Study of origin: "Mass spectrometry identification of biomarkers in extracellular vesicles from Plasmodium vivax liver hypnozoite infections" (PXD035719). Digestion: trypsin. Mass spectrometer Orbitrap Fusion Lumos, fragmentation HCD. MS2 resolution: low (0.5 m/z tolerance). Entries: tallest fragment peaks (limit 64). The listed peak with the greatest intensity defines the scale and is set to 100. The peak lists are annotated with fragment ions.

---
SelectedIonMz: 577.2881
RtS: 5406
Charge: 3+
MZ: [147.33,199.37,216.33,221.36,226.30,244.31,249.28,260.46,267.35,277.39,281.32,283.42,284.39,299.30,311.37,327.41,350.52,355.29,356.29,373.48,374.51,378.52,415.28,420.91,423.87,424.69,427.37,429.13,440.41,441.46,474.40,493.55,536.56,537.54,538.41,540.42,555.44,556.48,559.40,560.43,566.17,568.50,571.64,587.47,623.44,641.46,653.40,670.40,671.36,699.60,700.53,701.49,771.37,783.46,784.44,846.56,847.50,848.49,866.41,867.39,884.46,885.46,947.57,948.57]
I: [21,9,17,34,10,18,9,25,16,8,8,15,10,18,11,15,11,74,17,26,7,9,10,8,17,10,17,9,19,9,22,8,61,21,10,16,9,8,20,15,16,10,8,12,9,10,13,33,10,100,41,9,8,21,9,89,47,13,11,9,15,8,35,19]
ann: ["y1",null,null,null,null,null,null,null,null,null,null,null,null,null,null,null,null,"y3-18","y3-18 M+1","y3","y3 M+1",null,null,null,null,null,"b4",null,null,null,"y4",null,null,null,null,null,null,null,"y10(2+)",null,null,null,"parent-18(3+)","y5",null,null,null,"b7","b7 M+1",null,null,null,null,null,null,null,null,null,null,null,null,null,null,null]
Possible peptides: {"ESLPVSGEESQLTPEK": "likely"}
Measured neutral mass: 1728.842 Da